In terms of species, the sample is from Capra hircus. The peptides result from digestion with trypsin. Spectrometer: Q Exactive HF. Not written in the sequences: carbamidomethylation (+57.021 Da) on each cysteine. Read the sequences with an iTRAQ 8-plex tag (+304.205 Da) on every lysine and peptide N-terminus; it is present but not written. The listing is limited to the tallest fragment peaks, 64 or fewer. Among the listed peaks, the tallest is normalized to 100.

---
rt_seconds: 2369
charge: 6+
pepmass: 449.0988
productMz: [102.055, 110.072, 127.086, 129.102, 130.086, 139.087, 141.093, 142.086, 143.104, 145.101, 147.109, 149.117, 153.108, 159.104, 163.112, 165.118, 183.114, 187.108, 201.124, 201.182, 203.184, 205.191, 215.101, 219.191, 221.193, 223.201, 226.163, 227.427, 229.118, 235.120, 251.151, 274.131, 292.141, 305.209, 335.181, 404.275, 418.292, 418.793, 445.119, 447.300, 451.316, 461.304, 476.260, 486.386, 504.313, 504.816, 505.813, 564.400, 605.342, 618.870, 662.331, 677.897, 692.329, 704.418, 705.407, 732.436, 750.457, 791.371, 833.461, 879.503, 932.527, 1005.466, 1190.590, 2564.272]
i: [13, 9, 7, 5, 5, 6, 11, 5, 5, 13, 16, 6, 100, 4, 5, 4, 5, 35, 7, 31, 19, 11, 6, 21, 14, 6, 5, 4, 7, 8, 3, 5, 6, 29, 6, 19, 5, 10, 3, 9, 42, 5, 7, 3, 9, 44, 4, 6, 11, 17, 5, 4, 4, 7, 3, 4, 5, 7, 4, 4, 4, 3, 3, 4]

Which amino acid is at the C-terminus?
Lysine [K].

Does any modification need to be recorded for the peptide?
Modifications to report: none.

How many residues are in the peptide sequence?
It has 17 residues.

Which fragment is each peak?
{"y1": 451.316, "y1++": 226.163, "y2": 564.400, "y4": 750.457, "y5": 879.503, "b1": 404.275, "b2++": 418.793, "b3++": 447.300, "b4++": 504.816, "b6++": 618.870, "b9++": 732.436, "y8-NH3++": 605.342, "internal GPH": 292.141, "imm(E)": 102.055, "imm(H)": 110.072, "whole tag": 305.209}

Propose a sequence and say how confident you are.
VKGDLDVAGPHLEGELK (prob. 0.99)

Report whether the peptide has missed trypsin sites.
Count: 1. Location: after K2.

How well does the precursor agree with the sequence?
The m/z should be 449.1003 in theory, so the error is -3.2 ppm.